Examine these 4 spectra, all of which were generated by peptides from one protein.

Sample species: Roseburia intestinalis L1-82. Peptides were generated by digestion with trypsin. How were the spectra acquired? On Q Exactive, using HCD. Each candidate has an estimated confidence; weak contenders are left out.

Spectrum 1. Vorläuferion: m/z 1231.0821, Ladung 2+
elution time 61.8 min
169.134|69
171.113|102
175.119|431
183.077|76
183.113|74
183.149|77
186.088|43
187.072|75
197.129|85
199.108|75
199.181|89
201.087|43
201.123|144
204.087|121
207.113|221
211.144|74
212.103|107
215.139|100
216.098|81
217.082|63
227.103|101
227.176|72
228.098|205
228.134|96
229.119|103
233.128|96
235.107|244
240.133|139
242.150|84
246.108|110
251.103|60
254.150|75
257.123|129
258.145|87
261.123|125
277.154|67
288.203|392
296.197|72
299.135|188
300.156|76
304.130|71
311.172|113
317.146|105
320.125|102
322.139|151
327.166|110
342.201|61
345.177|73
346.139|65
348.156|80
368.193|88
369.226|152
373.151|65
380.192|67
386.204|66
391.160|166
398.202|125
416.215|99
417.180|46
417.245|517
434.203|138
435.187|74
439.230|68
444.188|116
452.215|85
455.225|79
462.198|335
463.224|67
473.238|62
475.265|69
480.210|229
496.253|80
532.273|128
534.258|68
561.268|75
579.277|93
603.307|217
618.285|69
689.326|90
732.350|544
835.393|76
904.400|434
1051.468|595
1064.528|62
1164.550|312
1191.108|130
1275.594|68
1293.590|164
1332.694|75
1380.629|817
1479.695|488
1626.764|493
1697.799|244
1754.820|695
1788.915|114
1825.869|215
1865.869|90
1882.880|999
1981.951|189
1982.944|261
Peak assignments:
| m/z | ion |
|---|---|
| 175.119 | y_1 +R |
| 288.203 | y_2 +L |
| 417.245 | y_3 +E |
| 532.273 | y_4 +D |
| 603.307 | y_5 +A |
| 732.350 | y_6 +E |
| 904.400 | y_8 +GD |
| 1051.468 | y_9 +F |
| 1164.550 | y_10 +I |
| 1293.590 | y_11 +E |
| 1380.629 | y_12 +S |
| 1479.695 | y_13 +V |
| 1626.764 | y_14 +F |
| 1697.799 | y_15 +A |
| 1754.820 | y_16 +G |
| 1825.869 | y_17 +A |
| 1882.880 | y_18 +G |
| 1981.951 | y_19 +V |
| 235.107 | b_2 +AY |
| 322.139 | b_3 +S |
| 480.210 | b_5 +SA |
| 579.277 | b_6 +V |
| 835.393 | b_10 |
| 1275.594 | y_11-H2O |
| 1865.869 | y_18-NH3 |
| 304.130 | b_3-H2O |
| 391.160 | b_4-H2O |
| 462.198 | b_5-H2O |
| 561.268 | b_6-H2O |
| 618.285 | b_7-H2O |
| 689.326 | b_8-H2O |
| 207.113 | a_2 |
| 452.215 | a_5 |
| 171.113 | internal-AV |
| 183.077 | internal-EA-H2O |
| 186.088 | internal-GAG |
| 187.072 | internal-AD |
| 201.087 | internal-EA |
| 217.082 | internal-SE |
| 228.098 | internal-SSA-H2O |
| 228.134 | internal-AVG |
| 240.133 | internal-SAV-H2O |
| 246.108 | internal-SSA |
| 251.103 | internal-YS |
| 257.123 | internal-GAGA |
| 258.145 | internal-SAV |
| 320.125 | internal-FGD |
| 345.177 | internal-SSAV |
| 1982.944 | y_19 13C |
Interpretation: AYSSAVGAGAFVSEIFGDEADELR (confidence 99%)

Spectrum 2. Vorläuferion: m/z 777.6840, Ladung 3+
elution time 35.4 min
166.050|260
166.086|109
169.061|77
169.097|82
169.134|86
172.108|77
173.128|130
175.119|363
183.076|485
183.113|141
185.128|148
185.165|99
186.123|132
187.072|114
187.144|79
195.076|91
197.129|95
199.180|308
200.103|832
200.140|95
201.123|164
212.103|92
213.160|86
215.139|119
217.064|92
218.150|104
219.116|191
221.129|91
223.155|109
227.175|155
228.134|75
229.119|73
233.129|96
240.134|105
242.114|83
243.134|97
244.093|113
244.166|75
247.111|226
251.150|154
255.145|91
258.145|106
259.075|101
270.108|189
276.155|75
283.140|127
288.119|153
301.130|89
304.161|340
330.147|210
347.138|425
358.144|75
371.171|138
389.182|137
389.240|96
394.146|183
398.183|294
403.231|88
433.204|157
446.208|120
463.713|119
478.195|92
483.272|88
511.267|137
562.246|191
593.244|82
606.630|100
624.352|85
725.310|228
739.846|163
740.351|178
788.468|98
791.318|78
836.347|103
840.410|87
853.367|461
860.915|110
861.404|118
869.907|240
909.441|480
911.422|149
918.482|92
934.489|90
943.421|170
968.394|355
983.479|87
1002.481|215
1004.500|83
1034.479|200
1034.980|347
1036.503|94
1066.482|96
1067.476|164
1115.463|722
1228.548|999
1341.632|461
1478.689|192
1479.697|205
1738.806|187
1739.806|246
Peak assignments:
| m/z | ion |
|---|---|
| 175.119 | y_1 +R |
| 304.161 | y_2 +E |
| 433.204 | y_3 +E |
| 562.246 | y_4 +E |
| 725.310 | y_5 +Y |
| 968.394 | y_7 +DQ |
| 1115.463 | y_8 +F |
| 1228.548 | y_9 +L |
| 1341.632 | y_10 +I |
| 1738.806 | y_13 +PYH |
| 869.907 | y_13 2+ |
| 943.421 | y_14 2+ +M(+15.99) |
| 1066.482 | y_16 2+ +M(+15.99)V |
| 200.103 | b_2 +AQ |
| 347.138 | b_3 +M(+15.99) |
| 446.208 | b_4 +V |
| 593.244 | b_5 +M(+15.99) |
| 1478.689 | b_12 |
| 739.846 | b_12 2+ |
| 911.422 | y_14-CH4SO 2+ |
| 1034.479 | y_16-CH4SO 2+ |
| 183.076 | b_2-NH3 |
| 283.140 | b_3-CH4SO |
| 172.108 | a_2 |
| 199.180 | internal-IL-CO |
| 219.116 | internal-M(+15.99)V-CO |
| 223.155 | internal-HI-CO |
| 227.175 | internal-IL |
| 244.093 | internal-DQ |
| 247.111 | internal-M(+15.99)V |
| 251.150 | internal-HI |
| 301.130 | internal-YH |
| 394.146 | internal-M(+15.99)VM(+15.99) |
| 398.183 | internal-PYH |
| 511.267 | internal-PYHI |
| 624.352 | internal-PYHIL |
| 740.351 | b_12 2+ 13C |
| 1034.980 | y_16-CH4SO 2+ 13C |
| 1479.697 | b_12 13C |
| 1739.806 | y_13 13C |
Interpretation: AQM(+15.99)VM(+15.99)PYHILFDQYEEER (confidence 99%)

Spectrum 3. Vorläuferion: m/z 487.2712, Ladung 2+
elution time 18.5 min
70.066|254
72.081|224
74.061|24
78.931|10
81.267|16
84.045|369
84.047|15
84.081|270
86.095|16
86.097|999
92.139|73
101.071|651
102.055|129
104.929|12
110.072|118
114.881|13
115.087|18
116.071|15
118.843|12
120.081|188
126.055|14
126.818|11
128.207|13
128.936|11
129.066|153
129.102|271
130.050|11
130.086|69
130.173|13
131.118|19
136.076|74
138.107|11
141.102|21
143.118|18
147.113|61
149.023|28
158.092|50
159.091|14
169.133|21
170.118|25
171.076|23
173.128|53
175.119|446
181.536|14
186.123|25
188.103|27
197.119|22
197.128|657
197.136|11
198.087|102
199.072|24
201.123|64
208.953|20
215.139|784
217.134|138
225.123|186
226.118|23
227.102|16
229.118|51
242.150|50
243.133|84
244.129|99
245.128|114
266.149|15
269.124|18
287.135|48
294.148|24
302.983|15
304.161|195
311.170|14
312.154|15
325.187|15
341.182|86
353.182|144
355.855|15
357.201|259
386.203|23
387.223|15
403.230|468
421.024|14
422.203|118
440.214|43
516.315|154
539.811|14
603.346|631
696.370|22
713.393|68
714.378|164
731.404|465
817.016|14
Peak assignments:
| m/z | ion |
|---|---|
| 175.119 | y_1 +R |
| 304.161 | y_2 +E |
| 403.230 | y_3 +V |
| 516.315 | y_4 +I |
| 603.346 | y_5 +S |
| 731.404 | y_6 +Q |
| 243.133 | b_2 +EI |
| 158.092 | y_1-NH3 |
| 287.135 | y_2-NH3 |
| 386.203 | y_3-NH3 |
| 713.393 | y_6-H2O |
| 714.378 | y_6-NH3 |
| 357.201 | y_6-H2O 2+ |
| 225.123 | b_2-H2O |
| 353.182 | b_3-H2O |
| 440.214 | b_4-H2O |
| 102.055 | a_1 |
| 215.139 | a_2 |
| 173.128 | internal-SI-CO |
| 201.123 | internal-SI |
| 229.118 | internal-VE |
| 242.150 | internal-IQ |
| 72.081 | Imm-V |
| 84.045 | Imm-E-H2O |
| 86.097 | Imm-L/I |
| 101.071 | Imm-Q |
Interpretation: EIQSIVER (confidence 99%)

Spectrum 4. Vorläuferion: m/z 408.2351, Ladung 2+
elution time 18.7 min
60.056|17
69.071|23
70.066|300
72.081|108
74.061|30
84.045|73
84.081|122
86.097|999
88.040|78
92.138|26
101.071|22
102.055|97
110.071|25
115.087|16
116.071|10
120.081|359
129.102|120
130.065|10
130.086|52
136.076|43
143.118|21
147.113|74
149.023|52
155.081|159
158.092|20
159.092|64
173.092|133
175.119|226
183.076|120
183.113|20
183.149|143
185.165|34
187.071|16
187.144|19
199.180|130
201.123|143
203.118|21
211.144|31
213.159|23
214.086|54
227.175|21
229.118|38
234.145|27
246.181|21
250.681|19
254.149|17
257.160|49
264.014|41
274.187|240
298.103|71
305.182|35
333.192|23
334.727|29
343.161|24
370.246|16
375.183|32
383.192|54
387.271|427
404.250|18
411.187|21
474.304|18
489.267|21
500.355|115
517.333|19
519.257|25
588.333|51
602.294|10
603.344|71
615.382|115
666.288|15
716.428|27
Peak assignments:
| m/z | ion |
|---|---|
| 175.119 | y_1 +R |
| 274.187 | y_2 +V |
| 387.271 | y_3 +I |
| 500.355 | y_4 +I |
| 250.681 | y_4 2+ |
| 615.382 | y_5 +D |
| 158.092 | y_1-NH3 |
| 257.160 | y_2-NH3 |
| 370.246 | y_3-NH3 |
| 183.076 | b_2-H2O |
| 298.103 | b_3-H2O |
| 411.187 | b_4-H2O |
| 102.055 | a_1 |
| 173.092 | a_2 |
| 185.165 | internal-IV-CO |
| 187.071 | internal-AD |
| 199.180 | internal-II-CO |
| 201.123 | internal-DI-CO |
| 213.159 | internal-IV |
| 227.175 | internal-II |
| 229.118 | internal-DI |
| 72.081 | Imm-V |
| 84.045 | Imm-E-H2O |
| 86.097 | Imm-L/I |
| 88.040 | Imm-D |
Interpretation: EADIIVR (confidence 99%)

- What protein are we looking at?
  Adenylosuccinate synthetase (purA, C7G7Z6).

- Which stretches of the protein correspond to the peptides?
  EADIIVR (25-31), EIQSIVER (81-88), AQMVMPYHILFDQYEEER (101-118), AYSSAVGAGAFVSEIFGDEADELR (266-289).

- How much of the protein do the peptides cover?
  They cover 57 of 426 residues (13%).